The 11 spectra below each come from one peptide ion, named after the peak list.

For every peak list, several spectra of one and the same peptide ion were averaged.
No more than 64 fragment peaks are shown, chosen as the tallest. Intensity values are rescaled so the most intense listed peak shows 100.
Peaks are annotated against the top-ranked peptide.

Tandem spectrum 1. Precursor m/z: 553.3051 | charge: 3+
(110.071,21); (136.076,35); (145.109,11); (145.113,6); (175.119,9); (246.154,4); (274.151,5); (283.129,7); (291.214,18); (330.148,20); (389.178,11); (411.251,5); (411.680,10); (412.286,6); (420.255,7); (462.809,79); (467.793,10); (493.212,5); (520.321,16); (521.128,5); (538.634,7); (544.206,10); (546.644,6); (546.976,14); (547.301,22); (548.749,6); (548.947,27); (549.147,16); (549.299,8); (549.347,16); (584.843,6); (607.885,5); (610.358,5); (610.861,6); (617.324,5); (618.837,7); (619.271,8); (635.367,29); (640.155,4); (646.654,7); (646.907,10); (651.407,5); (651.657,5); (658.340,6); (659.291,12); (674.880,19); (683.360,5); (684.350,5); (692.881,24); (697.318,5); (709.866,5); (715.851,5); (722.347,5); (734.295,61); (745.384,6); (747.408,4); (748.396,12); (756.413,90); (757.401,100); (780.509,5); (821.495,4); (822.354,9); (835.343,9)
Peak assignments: 145.109 = cleaved tag, 246.154 = a1, 274.151 = b1, 291.214 = y1, 389.178 = b2, 412.286 = y4^2, 462.809 = y5^2, 520.321 = y6^2, 547.301 = precursor-H2O^3, 584.843 = y7^2, 619.271 = b4, 635.367 = y8^2, 684.350 = b9^2, 692.881 = y9^2, 734.295 = b5, 835.343 = b6
Suggested sequence: (itraq4)-EDTEDTFLK(itraq4)K(itraq4)
Probability correct: 0.99
Competing matches: none

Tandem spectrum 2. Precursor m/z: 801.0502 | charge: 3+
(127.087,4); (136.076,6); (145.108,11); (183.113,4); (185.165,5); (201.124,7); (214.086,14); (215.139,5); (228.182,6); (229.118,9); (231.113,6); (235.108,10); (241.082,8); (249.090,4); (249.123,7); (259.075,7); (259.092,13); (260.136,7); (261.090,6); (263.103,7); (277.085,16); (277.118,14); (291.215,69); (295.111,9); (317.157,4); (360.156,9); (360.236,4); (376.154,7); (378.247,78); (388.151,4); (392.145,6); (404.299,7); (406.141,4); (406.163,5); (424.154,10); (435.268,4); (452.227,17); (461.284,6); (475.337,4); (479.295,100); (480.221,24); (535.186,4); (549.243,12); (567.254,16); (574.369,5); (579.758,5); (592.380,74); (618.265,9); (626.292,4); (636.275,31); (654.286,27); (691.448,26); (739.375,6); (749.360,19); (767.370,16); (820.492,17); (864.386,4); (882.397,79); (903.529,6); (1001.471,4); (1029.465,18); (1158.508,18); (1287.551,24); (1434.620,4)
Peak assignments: 136.076 = Imm-Y, 145.108 = cleaved tag, 183.113 = int SI-H2O, 201.124 = int SI, 215.139 = int IT, 229.118 = int ID, 235.108 = int DF-CO, 241.082 = int EE-H2O, 249.090 = int M(ox)E-CO, 249.123 = int FE-CO, 259.075 = int M(ox)E-H2O, 259.092 = int EE, 260.136 = b1, 263.103 = int DF, 277.085 = int M(ox)E, 277.118 = int FE, 291.215 = y1, 295.111 = int FM(ox), 317.157 = b2, 360.236 = y2-H2O, 376.154 = int M(ox)EV, 378.247 = y2, 388.151 = int FEE-H2O, 392.145 = int DFE, 406.141 = int EFM(ox)-H2O, 406.163 = int FEE, 424.154 = int EFM(ox), 452.227 = a3, 461.284 = y3-H2O, 479.295 = y3, 480.221 = b3, 549.243 = b4-H2O, 567.254 = b4, 574.369 = y4-H2O, 592.380 = y4, 626.292 = a5, 636.275 = b5-H2O, 654.286 = b5, 691.448 = y5, 739.375 = a6, 749.360 = b6-H2O, 767.370 = b6, 820.492 = y6, 864.386 = b7-H2O, 882.397 = b7, 903.529 = y7-CH4SO, 1001.471 = a8, 1029.465 = b8, 1158.508 = b9, 1287.551 = b10, 1434.620 = b11
Suggested sequence: (itraq4)-DGYSSIDFEEFM(ox)EVITSK(itraq4)
Probability correct: 0.99
Competing matches: none

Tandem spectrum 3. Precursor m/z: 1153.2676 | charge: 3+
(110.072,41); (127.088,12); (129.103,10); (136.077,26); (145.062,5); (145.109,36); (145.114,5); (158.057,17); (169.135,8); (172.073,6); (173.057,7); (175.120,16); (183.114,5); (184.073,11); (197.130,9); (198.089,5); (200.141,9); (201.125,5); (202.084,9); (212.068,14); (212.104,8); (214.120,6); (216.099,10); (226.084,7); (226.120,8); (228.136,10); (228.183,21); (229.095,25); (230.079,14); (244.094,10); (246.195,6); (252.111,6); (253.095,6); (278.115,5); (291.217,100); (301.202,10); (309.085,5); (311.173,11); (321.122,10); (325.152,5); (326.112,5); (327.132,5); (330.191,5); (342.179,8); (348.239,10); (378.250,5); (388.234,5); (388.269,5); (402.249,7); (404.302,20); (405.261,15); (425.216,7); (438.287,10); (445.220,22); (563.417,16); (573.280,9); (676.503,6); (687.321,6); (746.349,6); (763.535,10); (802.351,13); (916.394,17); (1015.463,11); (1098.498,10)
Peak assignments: 145.109 = cleaved tag, 291.217 = y1, 311.173 = int PVN, 330.191 = b2, 342.179 = int NNL, 425.216 = int PVNN, 445.220 = b3, 563.417 = y2, 573.280 = b4, 676.503 = y3, 687.321 = b5, 763.535 = y4, 802.351 = b6, 916.394 = b7, 1015.463 = b8, 1098.498 = b9-H2O
Suggested sequence: (itraq4)-ANDQNDNVTLPVNNLNEDQTNNLSLK(itraq4)K(itraq4)
Probability correct: 0.90
Competing matches: none

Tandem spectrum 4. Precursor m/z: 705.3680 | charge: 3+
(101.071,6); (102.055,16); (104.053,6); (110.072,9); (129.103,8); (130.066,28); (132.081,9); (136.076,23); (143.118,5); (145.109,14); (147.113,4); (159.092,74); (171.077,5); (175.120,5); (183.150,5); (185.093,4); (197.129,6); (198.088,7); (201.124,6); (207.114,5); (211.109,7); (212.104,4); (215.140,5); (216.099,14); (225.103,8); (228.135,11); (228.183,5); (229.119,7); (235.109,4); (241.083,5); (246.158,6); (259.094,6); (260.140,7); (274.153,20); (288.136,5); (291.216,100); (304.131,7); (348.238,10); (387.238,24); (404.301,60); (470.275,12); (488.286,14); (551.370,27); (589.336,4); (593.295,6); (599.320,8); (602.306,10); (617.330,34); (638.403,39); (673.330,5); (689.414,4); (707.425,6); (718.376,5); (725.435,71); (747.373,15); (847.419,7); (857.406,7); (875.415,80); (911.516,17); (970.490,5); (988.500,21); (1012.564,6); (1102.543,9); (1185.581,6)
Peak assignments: 102.055 = Imm-E, 145.109 = cleaved tag, 159.092 = Imm-W, 197.129 = int IT-H2O, 198.088 = int NT-H2O, 207.114 = int SF-CO, 215.140 = int IT, 216.099 = int NT, 228.135 = int LN, 235.109 = int SF, 241.083 = int EE-H2O, 246.158 = a1, 259.094 = int EE, 260.140 = int TW-CO, 274.153 = b1, 288.136 = int TW, 291.216 = y1, 387.238 = b2, 404.301 = y2, 470.275 = b3-H2O, 488.286 = b3, 551.370 = y3, 589.336 = a4, 599.320 = b4-H2O, 617.330 = b4, 638.403 = y4, 707.425 = y5-H2O, 725.435 = y5, 847.419 = a6, 857.406 = b6-H2O, 875.415 = b6, 911.516 = y6, 970.490 = b7-H2O, 988.500 = b7, 1012.564 = y7, 1102.543 = b8, 1185.581 = b9-H2O
Suggested sequence: (itraq4)-EITEEELNTWSSFLK(itraq4)
Probability correct: 0.99
Competing matches: none

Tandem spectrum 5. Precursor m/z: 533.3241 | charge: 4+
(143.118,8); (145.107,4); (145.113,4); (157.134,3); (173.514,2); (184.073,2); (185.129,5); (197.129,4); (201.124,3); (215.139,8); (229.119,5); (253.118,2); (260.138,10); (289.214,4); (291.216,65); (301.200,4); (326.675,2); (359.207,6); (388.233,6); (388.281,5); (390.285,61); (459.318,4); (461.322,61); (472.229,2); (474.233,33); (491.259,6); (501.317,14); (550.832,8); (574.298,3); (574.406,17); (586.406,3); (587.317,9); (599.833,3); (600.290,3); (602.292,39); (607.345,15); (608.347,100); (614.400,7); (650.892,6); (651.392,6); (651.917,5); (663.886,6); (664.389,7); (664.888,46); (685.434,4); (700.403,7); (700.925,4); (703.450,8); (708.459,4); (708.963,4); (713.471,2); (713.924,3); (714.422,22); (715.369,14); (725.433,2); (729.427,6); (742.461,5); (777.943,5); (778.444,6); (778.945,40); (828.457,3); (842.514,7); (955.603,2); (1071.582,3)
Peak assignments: 145.107 = cleaved tag, 157.134 = int IA-CO, 185.129 = int IA, 201.124 = int DL-CO, 229.119 = int DL, 260.138 = b1, 291.216 = y1, 359.207 = b2, 388.233 = int K(itraq4)D, 390.285 = y2, 461.322 = y3, 474.233 = b3, 501.317 = int IK(itraq4)D, 550.832 = b7^2, 574.298 = a4, 574.406 = y4, 599.833 = b8-NH3^2, 602.292 = b4, 608.347 = b8^2, 614.400 = int IIK(itraq4)D, 651.917 = y9^2, 664.888 = b9^2, 685.434 = y5-H2O, 703.450 = y5, 708.459 = y10^2, 708.963 = y10^2 iso1, 714.422 = b10^2, 715.369 = b5, 778.945 = b11^2, 828.457 = b6
Suggested sequence: (itraq4)-DVDQIIK(itraq4)DLVEIAVK(itraq4)
Probability correct: 0.99
Competing matches: none

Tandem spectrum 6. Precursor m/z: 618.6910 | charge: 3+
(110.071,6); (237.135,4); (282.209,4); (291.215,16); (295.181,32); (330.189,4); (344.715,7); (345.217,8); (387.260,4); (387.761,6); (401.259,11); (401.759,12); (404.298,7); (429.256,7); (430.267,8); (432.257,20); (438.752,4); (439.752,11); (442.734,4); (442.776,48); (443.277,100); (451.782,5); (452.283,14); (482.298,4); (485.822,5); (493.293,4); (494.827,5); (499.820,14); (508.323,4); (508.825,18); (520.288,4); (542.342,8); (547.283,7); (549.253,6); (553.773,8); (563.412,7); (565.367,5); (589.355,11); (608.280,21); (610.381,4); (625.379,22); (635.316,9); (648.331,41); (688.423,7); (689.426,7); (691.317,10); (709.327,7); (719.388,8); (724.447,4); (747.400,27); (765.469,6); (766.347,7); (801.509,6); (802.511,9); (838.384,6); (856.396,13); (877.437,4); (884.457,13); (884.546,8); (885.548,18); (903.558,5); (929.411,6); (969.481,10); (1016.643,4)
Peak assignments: 282.209 = y2^2, 291.215 = y1, 520.288 = b3, 563.412 = y2, 610.381 = y8^2, 635.316 = b4, 765.469 = y4, 877.437 = b6
Suggested sequence: (itraq4)-FIDDIEIVSDK(itraq4)K(itraq4)
Probability correct: 0.90
Competing matches: none

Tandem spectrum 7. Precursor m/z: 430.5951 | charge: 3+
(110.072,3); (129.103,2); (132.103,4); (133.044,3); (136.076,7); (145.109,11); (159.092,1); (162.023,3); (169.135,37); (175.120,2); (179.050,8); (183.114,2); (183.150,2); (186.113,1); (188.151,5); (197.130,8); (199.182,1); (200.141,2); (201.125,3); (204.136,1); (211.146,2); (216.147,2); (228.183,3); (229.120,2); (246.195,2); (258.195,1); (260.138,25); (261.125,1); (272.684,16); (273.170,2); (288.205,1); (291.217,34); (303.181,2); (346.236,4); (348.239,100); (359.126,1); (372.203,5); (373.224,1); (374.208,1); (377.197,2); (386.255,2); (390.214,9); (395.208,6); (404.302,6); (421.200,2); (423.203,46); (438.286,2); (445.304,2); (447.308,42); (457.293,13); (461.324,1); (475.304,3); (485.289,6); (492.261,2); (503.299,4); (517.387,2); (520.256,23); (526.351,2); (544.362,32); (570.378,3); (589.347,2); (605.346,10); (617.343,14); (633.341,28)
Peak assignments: 136.076 = Imm-Y, 145.109 = cleaved tag, 169.135 = int PV-CO, 183.150 = int PL-CO, 197.130 = int PV, 211.146 = int PL, 260.138 = b1, 261.125 = int YP, 272.684 = y4^2, 291.217 = y1, 348.239 = y2, 374.208 = int YPL, 395.208 = a2, 423.203 = b2, 447.308 = y3, 492.261 = a3, 520.256 = b3, 526.351 = y4-H2O, 544.362 = y4, 605.346 = a4, 633.341 = b4
Suggested sequence: (itraq4)-DYPLIPVGK(itraq4)
Probability correct: 0.99
Competing matches: none

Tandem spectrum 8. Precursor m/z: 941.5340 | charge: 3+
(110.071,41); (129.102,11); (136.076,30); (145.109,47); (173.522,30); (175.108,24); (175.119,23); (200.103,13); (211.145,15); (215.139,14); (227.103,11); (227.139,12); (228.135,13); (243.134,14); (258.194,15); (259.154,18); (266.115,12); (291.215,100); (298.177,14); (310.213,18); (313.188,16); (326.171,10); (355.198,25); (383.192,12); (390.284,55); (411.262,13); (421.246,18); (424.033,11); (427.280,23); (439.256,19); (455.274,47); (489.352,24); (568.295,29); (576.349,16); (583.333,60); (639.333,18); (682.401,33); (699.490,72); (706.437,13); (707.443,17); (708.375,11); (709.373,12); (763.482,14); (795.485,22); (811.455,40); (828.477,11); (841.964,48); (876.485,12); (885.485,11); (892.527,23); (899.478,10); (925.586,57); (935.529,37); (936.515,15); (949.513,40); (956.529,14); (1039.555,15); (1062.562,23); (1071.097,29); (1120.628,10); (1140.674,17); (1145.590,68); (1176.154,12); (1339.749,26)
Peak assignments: 145.109 = cleaved tag, 211.145 = int PL, 215.139 = int LE-CO, 227.103 = int PE, 228.135 = int VQ, 243.134 = int LE, 259.154 = b2, 291.215 = y1, 310.213 = int PLV, 390.284 = y2, 427.280 = a4, 439.256 = int EPLV, 455.274 = b4, 489.352 = y3, 583.333 = b5, 682.401 = b6, 699.490 = y5, 763.482 = y11^2, 795.485 = b7, 841.964 = b13^2, 876.485 = b14-H2O^2, 885.485 = b14^2, 892.527 = y13^2, 925.586 = y7, 935.529 = precursor-H2O^3, 949.513 = b15^2, 1039.555 = b9, 1062.562 = b17^2, 1071.097 = y16^2, 1120.628 = y17^2, 1140.674 = y9, 1176.154 = y18-NH3^2
Suggested sequence: (itraq4)-GGPVQVLEDEELK(itraq4)SQPEPLVVK(itraq4)
Probability correct: 0.99
Competing matches: none

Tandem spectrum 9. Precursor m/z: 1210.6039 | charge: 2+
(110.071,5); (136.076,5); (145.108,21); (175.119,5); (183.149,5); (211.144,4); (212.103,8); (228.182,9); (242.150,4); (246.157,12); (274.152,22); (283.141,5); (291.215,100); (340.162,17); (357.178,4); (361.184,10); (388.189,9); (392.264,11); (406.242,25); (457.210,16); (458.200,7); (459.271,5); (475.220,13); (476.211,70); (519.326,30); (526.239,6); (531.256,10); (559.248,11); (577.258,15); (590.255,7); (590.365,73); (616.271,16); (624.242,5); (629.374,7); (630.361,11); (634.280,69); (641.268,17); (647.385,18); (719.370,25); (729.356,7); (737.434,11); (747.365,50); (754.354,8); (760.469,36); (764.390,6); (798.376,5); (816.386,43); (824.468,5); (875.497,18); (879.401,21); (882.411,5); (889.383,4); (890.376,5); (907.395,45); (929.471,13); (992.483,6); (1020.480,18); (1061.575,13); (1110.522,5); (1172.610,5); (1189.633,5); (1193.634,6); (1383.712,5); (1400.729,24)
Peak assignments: 145.108 = cleaved tag, 183.149 = int LP-CO, 211.144 = int LP, 212.103 = int PN, 242.150 = int LQ, 246.157 = a1, 274.152 = b1, 291.215 = y1, 340.162 = int PNQ, 357.178 = int DLQ, 361.184 = b2, 406.242 = y2, 458.200 = b3-H2O, 476.211 = b3, 519.326 = y3, 526.239 = int PNQW, 559.248 = b4-H2O, 577.258 = b4, 616.271 = b5-H2O, 629.374 = y4-H2O, 630.361 = y4-NH3, 634.280 = b5, 641.268 = int PNQWD, 647.385 = y4, 719.370 = a6, 729.356 = b6-H2O, 747.365 = b6, 754.354 = int PNQWDL, 760.469 = y5, 875.497 = y6, 879.401 = a7, 889.383 = b7-H2O, 907.395 = b7, 992.483 = a8, 1020.480 = b8, 1061.575 = y7, 1172.610 = y8-NH3, 1189.633 = y8, 1383.712 = y10-NH3, 1400.729 = y10
Suggested sequence: (itraq4)-ESDTGLC(cam)LPNQWDLQLDK(itraq4)
Probability correct: 0.99
Competing matches: none

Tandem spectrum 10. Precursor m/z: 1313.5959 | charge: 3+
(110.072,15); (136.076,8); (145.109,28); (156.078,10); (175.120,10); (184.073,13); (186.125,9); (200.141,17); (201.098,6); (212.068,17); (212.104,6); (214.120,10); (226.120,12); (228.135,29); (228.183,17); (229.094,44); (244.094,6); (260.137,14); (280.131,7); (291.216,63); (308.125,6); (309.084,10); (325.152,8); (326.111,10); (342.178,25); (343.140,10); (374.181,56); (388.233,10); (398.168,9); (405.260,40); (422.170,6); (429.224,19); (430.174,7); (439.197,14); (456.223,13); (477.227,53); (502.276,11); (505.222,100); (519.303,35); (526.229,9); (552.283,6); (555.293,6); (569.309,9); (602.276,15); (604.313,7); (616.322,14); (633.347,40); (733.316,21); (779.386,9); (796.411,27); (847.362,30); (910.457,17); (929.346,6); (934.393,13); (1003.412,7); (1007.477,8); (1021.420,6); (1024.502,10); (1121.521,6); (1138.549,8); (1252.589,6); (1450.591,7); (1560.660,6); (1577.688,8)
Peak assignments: 136.076 = Imm-Y, 145.109 = cleaved tag, 186.125 = int NV-CO, 200.141 = int NI-CO, 201.098 = int NN-CO, 214.120 = int NV, 228.135 = int NI, 229.094 = int NN, 260.137 = b1, 291.216 = y1, 342.178 = int NNI, 343.140 = int NMP, 374.181 = b2, 388.233 = y2-NH3, 405.260 = y2, 430.174 = int PMNS, 456.223 = int NNNI, 477.227 = a3, 502.276 = y3-NH3, 505.222 = b3, 519.303 = y3, 602.276 = b4, 616.322 = y4-NH3, 633.347 = y4, 733.316 = b5, 779.386 = y5-NH3, 796.411 = y5, 847.362 = b6, 910.457 = y6, 934.393 = b7, 1003.412 = b8-H2O, 1007.477 = y7-NH3, 1021.420 = b8, 1024.502 = y7, 1121.521 = y8-NH3, 1138.549 = y8, 1252.589 = y9, 1450.591 = b12, 1577.688 = y12-NH3
Suggested sequence: (itraq4)-DNMPMNSSSNNNININNINVNNNNNNNYNNNK(itraq4)
Probability correct: 0.99
Competing matches: none

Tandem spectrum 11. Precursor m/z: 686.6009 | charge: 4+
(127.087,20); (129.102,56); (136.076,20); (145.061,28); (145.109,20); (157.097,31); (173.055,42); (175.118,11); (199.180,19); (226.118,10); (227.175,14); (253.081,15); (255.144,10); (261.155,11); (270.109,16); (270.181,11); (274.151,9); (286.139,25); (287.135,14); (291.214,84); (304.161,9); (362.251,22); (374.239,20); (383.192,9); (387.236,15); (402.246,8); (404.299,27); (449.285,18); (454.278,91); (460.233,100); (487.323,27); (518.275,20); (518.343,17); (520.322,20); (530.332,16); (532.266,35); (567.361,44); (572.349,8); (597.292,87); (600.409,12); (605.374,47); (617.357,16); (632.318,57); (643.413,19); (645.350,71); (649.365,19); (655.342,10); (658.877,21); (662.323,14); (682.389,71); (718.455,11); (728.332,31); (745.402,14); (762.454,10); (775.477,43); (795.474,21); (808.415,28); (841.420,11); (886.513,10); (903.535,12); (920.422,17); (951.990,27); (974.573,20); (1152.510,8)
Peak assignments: 145.109 = cleaved tag, 175.118 = y1, 255.144 = y2-NH3, 274.151 = b1, 387.236 = b2, 460.233 = y4, 518.275 = b3, 572.349 = int GELK(itraq4), 597.292 = y5, 632.318 = b4, 658.877 = b9^2, 728.332 = y6, 745.402 = b5, 841.420 = y7, 951.990 = b14^2
Suggested sequence: (itraq4)-EIMNIGELK(itraq4)VEENDLMHGMPR
Probability correct: 0.99
Competing matches: none

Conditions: Species: Plasmodium falciparum. Fragmentation technique: HCD.